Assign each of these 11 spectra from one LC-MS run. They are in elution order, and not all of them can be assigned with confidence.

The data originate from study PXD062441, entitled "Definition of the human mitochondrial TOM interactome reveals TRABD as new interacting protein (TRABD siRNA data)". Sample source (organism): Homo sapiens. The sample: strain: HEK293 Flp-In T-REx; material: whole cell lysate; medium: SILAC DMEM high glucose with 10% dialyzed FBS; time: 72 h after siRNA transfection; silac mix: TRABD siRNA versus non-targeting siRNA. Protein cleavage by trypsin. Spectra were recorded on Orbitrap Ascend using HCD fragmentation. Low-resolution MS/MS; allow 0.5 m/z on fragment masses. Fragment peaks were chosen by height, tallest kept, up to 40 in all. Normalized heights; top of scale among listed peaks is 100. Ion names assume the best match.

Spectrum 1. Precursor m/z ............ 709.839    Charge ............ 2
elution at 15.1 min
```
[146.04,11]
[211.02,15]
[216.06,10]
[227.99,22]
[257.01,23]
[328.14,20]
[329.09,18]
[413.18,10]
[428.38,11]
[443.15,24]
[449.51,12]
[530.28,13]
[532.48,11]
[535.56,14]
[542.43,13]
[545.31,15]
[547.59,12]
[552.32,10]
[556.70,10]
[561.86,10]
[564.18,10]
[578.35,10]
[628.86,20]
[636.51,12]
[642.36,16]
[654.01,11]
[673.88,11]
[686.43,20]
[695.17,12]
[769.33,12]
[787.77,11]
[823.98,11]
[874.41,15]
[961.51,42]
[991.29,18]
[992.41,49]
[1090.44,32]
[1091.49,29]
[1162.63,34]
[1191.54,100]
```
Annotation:
  443.15 y4
  542.43 y5
  686.43 y7
  874.41 y9
  961.51 y10
  1090.44 y11
  1191.54 y12
  227.99 b2
  545.31 b5
  769.33 y8-H2O
  211.02 b2-NH3
Rank 1: VQTESSTGSVGSNR(+10)
Reliability: almost certain, 99%
Formula: C48[13C]6H93N15[15N]4O25 | Explained intensity: 41% | Species: Homo sapiens

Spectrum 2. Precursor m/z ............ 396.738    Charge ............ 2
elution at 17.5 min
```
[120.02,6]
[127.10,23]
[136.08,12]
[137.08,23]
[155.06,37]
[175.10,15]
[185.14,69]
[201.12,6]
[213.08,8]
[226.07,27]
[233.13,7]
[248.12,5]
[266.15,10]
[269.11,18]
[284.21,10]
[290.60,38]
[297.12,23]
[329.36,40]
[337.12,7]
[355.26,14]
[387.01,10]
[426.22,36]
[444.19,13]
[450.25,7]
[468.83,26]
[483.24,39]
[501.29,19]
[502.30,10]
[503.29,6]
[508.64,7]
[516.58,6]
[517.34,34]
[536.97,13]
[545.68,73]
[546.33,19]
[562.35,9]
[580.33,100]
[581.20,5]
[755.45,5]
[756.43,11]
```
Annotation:
  155.06 y1
  284.21 y2
  355.26 y3
  426.22 y4
  483.24 y5
  580.33 y6
  290.60 y6²⁺
  213.08 b2
  137.08 y1-H2O
  266.15 y2-H2O
  337.12 y3-H2O
  233.13 y5-H2O²⁺
  562.35 y6-H2O
  185.14 a2
  581.20 y6 M+1
Rank 1: VIPGAAEK(+8)
Reliability: almost certain, 99%
Formula: C29[13C]6H61N7[15N]2O11 | Explained intensity: 49% | Species: Homo sapiens

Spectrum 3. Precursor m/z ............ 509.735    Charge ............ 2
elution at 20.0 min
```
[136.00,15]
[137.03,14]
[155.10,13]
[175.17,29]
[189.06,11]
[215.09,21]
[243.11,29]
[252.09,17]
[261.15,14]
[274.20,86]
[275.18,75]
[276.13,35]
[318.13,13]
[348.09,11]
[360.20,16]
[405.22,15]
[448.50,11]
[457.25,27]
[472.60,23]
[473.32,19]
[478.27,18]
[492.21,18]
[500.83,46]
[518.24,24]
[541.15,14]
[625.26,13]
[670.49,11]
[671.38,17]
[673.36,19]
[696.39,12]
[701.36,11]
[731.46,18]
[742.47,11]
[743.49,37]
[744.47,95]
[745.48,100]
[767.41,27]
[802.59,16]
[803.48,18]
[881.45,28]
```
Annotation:
  155.10 y1
  318.13 y2
  478.27 y3
  625.26 y4
  696.39 y5
  767.41 y6
  881.45 y7
  252.09 b2
  541.15 b5
  701.36 b6
  500.83 prec-H2O²⁺
  136.00 Y immonium
Rank 1: HNAAFC(cam)YK(+8)
Reliability: almost certain, 99%
Formula: C39[13C]6H63N11[15N]2O12S | Explained intensity: 22% | Species: Homo sapiens

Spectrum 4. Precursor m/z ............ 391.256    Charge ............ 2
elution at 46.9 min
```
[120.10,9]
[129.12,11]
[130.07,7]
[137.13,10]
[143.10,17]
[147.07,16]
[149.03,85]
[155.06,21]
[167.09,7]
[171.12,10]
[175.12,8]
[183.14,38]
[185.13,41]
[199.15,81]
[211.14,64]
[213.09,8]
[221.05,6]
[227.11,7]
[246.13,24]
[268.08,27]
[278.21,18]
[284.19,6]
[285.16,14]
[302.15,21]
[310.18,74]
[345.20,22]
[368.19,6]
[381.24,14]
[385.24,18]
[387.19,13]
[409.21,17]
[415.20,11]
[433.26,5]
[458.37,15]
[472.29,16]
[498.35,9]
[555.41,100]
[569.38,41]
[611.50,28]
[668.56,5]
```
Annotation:
  155.06 y1
  302.15 y2
  415.20 y3
  472.29 y4
  569.38 y5
  668.56 y6
  213.09 b2
  310.18 b3
  137.13 y1-H2O
  284.19 y2-H2O
  185.13 a2
  285.16 y2-NH3 or y5²⁺
  120.10 F immonium
Rank 1: LVPGLFK(+8)
Reliability: almost certain, 99%
Formula: C33[13C]6H64N6[15N]2O8 | Explained intensity: 29%

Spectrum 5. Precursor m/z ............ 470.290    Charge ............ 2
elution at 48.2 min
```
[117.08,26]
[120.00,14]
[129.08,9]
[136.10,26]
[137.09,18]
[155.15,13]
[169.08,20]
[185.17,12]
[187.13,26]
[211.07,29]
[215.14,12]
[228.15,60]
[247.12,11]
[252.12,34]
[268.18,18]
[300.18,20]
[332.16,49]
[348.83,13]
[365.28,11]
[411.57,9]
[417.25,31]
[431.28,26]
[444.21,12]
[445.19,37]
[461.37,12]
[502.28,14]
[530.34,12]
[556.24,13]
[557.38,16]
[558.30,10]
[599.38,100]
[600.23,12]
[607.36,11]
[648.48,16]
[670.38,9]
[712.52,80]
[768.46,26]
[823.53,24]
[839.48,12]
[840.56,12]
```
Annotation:
  155.15 y1
  268.18 y2
  431.28 y3
  502.28 y4
  252.12 y4²⁺
  599.38 y5
  300.18 y5²⁺
  712.52 y6
  840.56 y7
  228.15 b2
  823.53 y7-NH3
  211.07 b2-NH3
  768.46 b7-NH3
  461.37 prec-H2O²⁺
  136.10 Y immonium
  600.23 y5 M+1
Rank 1: VQLPAYLK(+8)
Reliability: almost certain, 99%
Formula: C39[13C]6H74N8[15N]2O11 | Explained intensity: 55% | Species: Homo sapiens

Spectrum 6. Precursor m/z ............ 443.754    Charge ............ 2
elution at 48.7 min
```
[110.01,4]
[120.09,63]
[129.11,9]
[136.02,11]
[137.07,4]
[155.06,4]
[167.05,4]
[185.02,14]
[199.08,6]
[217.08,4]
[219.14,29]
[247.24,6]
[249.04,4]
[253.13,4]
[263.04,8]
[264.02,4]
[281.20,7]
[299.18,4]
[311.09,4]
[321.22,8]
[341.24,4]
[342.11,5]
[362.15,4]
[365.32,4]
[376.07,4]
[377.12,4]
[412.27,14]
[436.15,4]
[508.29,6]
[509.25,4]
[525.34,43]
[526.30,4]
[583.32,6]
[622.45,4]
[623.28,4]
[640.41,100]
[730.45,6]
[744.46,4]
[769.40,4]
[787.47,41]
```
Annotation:
  185.02 y1
  299.18 y2
  412.27 y3
  525.34 y4
  263.04 y4²⁺
  640.41 y5
  787.47 y6
  247.24 b2
  362.15 b3
  167.05 y1-H2O
  281.20 y2-H2O
  508.29 y4-NH3
  622.45 y5-H2O
  769.40 y6-H2O
  219.14 a2
  120.09 F immonium
  526.30 y4 M+1
Rank 1: VFDLLNR(+10)
Reliability: almost certain, 99%
Formula: C34[13C]6H65N7[15N]4O11 | Explained intensity: 76% | Species: Homo sapiens

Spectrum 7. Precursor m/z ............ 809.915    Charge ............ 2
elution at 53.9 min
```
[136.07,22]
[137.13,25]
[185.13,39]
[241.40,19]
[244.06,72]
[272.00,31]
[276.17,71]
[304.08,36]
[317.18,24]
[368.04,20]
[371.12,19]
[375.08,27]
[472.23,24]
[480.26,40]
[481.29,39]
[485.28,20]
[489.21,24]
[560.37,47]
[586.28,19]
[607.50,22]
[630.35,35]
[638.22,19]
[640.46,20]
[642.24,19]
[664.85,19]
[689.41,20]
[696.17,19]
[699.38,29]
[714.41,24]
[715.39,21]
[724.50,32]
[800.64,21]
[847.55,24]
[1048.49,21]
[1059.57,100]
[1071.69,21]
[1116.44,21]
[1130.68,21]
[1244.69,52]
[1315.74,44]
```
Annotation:
  317.18 y3
  689.41 y6
  847.55 y8
  1059.57 y10
  1130.68 y11
  1244.69 y12
  1315.74 y13
  304.08 b2
  375.08 b3
  489.21 b4
  560.37 b5
  472.23 b4-NH3
  640.46 b6-NH3
  276.17 a2
Rank 1: (cam)-VFANAPDSAC(cam)VIGLK
Reliability: about even, 55%

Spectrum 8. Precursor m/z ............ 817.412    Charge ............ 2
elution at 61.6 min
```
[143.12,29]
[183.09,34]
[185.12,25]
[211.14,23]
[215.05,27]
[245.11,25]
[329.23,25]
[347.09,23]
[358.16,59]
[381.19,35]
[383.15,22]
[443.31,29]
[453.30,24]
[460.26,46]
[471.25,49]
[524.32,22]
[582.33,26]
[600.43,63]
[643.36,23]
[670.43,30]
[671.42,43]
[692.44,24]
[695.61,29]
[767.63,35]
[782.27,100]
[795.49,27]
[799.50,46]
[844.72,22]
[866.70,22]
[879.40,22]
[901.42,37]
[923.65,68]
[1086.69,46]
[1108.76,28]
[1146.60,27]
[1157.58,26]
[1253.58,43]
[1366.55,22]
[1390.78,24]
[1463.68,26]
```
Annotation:
  381.19 y3
  582.33 y5
  695.61 y6
  923.65 y8
  1086.69 y9
  1157.58 y10
  1253.58 b11
  453.30 y8-H2O²⁺
  215.05 a2
Rank 1: EISFAYEVLSNPEK(+8)
Reliability: more likely than not, 70%

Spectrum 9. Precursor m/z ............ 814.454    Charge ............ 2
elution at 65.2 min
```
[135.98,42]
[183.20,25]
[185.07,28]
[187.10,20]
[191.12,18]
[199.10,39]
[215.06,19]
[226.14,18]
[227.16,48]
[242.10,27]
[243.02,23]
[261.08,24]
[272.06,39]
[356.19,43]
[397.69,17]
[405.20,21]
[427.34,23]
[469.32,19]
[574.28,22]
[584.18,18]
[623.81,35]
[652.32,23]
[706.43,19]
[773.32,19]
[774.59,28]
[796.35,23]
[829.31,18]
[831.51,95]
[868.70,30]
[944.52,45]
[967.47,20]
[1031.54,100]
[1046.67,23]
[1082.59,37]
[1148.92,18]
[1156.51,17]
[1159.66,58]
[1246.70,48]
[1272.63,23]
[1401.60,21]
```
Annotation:
  185.07 y1
  774.59 y6
  831.51 y7
  944.52 y8
  1031.54 y9
  1159.66 y10
  1272.63 y11
  1401.60 y12
  227.16 b2
  356.19 b3
  469.32 b4
  427.34 y3-H2O
  199.10 a2
Rank 1: LLELQSIGTNNFLR(+10)
Reliability: almost certain, 99%
Formula: C66[13C]6H120N16[15N]4O22 | Explained intensity: 46% | Species: Homo sapiens

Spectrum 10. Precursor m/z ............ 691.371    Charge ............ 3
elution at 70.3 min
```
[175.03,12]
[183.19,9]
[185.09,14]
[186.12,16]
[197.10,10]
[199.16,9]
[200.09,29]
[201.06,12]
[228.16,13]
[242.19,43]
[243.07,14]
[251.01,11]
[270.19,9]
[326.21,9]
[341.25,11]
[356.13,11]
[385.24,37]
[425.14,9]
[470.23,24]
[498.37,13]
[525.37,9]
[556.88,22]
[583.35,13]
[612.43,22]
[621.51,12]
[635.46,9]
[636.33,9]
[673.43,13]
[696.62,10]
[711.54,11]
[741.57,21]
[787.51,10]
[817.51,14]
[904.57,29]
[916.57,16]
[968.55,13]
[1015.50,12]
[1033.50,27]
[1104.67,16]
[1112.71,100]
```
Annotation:
  175.03 y1
  385.24 y3
  498.37 y4
  612.43 y5
  741.57 y6
  904.57 y7
  1033.50 y8
  1104.67 y9
  228.16 b2
  341.25 b3
  470.23 b4
  583.35 b5
  968.55 b9
  270.19 y2-H2O
  1015.50 y8-H2O
  636.33 y11-H2O²⁺
  200.09 a2
Rank 1: (cam)-GLIEIISNAAEYENIPIR
Reliability: more likely than not, 70%

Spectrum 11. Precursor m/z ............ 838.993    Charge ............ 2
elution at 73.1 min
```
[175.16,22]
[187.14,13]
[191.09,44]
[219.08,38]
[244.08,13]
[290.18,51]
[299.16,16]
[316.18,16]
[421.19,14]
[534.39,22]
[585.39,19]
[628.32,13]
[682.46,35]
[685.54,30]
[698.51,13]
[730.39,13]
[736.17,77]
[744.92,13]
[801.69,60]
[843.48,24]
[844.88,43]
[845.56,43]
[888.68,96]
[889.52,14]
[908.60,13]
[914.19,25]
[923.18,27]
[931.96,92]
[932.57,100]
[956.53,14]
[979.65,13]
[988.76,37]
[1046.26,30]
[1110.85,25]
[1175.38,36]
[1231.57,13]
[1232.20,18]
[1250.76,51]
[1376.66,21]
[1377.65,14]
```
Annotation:
  585.39 y5
  698.51 y6
  1250.76 y12
  299.16 b3
  979.65 b10
  744.92 y14-H2O²⁺
Rank 1: AVQQPDGLAVLGIFLK(+8)
Reliability: about even, 45%